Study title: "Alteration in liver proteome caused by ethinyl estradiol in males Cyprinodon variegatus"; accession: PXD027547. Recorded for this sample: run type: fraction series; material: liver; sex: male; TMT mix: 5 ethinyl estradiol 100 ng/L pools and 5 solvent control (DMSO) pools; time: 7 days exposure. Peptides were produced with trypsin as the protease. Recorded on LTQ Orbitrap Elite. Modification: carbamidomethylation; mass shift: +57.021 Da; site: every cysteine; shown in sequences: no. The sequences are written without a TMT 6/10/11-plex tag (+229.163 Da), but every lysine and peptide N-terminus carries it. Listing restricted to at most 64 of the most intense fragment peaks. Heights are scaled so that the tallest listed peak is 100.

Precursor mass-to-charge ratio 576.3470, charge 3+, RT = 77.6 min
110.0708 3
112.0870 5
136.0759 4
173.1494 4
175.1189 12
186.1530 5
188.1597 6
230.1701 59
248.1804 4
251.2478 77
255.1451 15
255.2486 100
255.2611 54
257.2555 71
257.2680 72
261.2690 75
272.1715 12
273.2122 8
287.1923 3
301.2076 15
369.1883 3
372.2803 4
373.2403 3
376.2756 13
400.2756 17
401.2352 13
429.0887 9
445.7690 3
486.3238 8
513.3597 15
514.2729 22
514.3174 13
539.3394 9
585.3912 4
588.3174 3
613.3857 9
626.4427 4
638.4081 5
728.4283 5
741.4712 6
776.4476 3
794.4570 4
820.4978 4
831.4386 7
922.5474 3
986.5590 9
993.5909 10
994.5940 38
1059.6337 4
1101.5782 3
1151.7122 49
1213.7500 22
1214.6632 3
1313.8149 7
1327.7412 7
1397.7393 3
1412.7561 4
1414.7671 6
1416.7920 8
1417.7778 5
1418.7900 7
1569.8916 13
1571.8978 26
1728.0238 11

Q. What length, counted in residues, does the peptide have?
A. Its length is 11 residues.

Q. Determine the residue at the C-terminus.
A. R, that is, arginine.

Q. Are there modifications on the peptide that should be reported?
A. No, there is none to report.

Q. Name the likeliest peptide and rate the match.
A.
  AVLIDKDQNPR | near certain, 99%

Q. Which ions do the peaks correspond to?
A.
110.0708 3 unknown
112.0870 5 imm. R-NH3
136.0759 4 unknown
173.1494 4 unknown
175.1189 12 y1+
186.1530 5 unknown
188.1597 6 unknown
230.1701 59 cleaved tag
248.1804 4 unknown
251.2478 77 unknown
255.1451 15 y2-NH3+
255.2486 100 unknown
255.2611 54 unknown
257.2555 71 unknown
257.2680 72 unknown
261.2690 75 unknown
272.1715 12 y2+
273.2122 8 a1+
287.1923 3 unknown
301.2076 15 b1+
369.1883 3 y3-NH3+
372.2803 4 a2+
373.2403 3 unknown
376.2756 13 unknown
400.2756 17 b2+
401.2352 13 unknown
429.0887 9 unknown
445.7690 3 unknown
486.3238 8 unknown
513.3597 15 b3+
514.2729 22 y4+
514.3174 13 unknown
539.3394 9 unknown
585.3912 4 unknown
588.3174 3 unknown
613.3857 9 unknown
626.4427 4 b4+
638.4081 5 unknown
728.4283 5 b9++
741.4712 6 b5+
776.4476 3 unknown
794.4570 4 unknown
820.4978 4 unknown
831.4386 7 unknown
922.5474 3 unknown
986.5590 9 y6+
993.5909 10 unknown
994.5940 38 unknown
1059.6337 4 unknown
1101.5782 3 y7+
1151.7122 49 unknown
1213.7500 22 b7+
1214.6632 3 y8+
1313.8149 7 unknown
1327.7412 7 y9+
1397.7393 3 unknown
1412.7561 4 unknown
1414.7671 6 unknown
1416.7920 8 unknown
1417.7778 5 unknown
1418.7900 7 unknown
1569.8916 13 unknown
1571.8978 26 unknown
1728.0238 11 unknown

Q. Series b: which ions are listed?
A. b1, b2, b3, b4, b5, b7 and b9.

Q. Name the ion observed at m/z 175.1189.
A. It is y1+ at m/z 175.1189: the last residue (R), charge 1+.